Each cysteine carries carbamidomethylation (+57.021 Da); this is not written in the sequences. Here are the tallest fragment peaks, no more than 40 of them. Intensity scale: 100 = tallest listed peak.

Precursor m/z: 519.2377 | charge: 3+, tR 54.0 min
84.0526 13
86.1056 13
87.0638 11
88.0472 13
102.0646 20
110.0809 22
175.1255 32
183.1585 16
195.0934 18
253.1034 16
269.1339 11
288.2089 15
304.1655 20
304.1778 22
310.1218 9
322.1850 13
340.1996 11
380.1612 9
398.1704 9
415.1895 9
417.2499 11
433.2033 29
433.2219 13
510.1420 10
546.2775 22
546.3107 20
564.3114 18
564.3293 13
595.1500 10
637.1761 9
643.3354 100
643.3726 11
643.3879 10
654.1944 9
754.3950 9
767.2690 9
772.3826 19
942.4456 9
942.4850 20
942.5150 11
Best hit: NSCDHGIEPLEER [confident]
PTMs: only the fixed ones | Monoisotopic mass: 1554.6733 Da | Backbone bonds with an ion: 6 of 12 | Source protein: Sensor histidine kinase CheAY (cheAY, O25153) | Species: Helicobacter pylori | Observed mass: 1554.691 Da | Stretches of unproven order: N1-H5, G6-I7, E12-R13
Fragment annotation: 304.17 (y2), 415.19 (y3-H2O), 433.20 (y3), 546.28 (y4), 643.34 (y5), 654.19 (b6-NH3), 767.27 (b7-NH3), 772.38 (y6), 942.49 (y8)

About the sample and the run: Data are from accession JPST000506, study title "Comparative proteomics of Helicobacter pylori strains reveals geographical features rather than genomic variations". Sample conditions: organism: Helicobacter pylori. Protein cleavage by trypsin.